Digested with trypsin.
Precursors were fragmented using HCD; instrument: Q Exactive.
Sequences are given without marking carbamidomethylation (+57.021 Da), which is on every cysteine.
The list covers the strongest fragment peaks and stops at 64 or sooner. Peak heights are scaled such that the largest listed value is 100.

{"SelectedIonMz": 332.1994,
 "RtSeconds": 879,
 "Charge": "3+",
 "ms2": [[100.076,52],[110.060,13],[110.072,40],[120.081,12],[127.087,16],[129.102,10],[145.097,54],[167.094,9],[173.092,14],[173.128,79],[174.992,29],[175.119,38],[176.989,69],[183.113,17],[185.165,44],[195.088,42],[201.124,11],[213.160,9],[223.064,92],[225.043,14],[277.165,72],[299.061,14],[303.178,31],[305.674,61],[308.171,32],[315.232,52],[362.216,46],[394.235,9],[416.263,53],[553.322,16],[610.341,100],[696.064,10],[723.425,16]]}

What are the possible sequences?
{"ATVLGHIQR": "high, 99%"}

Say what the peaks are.
610.34 [y5], 173.13 [internal TV-CO], 277.17 [y4++], 305.67 [y5++], 145.10 [a2], 416.26 [y3], 362.22 [y6++], 185.17 [internal VL-CO], 195.09 [internal GH], 110.07 [immonium H], 175.12 [y1], 308.17 [internal LGH], 303.18 [y2], 183.11 [internal TV-H2O], 723.43 [y6], 553.32 [y4], 173.09 [b2], 201.12 [internal TV], 167.09 [internal GH-CO], 213.16 [internal VL]

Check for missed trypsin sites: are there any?
Missed cleavages: none.